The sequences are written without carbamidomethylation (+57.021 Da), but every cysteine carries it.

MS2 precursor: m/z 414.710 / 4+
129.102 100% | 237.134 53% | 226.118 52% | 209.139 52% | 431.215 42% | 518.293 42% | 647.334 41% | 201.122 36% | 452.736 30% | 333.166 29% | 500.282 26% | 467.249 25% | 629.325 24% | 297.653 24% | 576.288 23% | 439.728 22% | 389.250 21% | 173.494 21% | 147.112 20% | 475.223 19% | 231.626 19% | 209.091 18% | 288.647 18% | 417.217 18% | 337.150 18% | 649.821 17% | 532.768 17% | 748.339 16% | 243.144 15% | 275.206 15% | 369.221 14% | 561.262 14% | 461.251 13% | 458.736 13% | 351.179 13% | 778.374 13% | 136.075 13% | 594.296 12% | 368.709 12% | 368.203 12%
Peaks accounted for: 147.11 y1+ +K | 275.21 y2+ +K | 389.25 y3+ +N | 518.29 y4+ +E | 647.33 y5+ +E | 778.37 y6+ +M | 475.22 y8++ +GN | 237.13 b2+ +HV | 351.18 b3+ +N | 594.30 b5+ +KD | 297.65 b5++ | 439.73 b8++ +LGN | 129.10 y1-H2O+ | 500.28 y4-H2O+ | 629.33 y5-H2O+ | 333.17 b3-H2O+ | 231.63 b4-NH3++ | 576.29 b5-H2O+ | 288.65 b5-H2O++ | 431.22 b8-NH3++ | 209.14 a2+ | 243.14 internal NK
Likeliest peptide: HVNKDLGNMEENKK, 99%
PTMs: none
Formula: C68H114N22O24S
Calculated monoisotopic mass: 1654.8097 Da
Protein: CD166 antigen (Alcam, Q61490)
Protein's organism: Mus musculus
Measured neutral mass: 1654.811 Da

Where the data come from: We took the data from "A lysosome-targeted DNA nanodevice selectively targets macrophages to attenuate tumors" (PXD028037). The sample is from Mus musculus. Proteins were digested with trypsin. Fragment spectra were generated by HCD and measured on Orbitrap Fusion Lumos.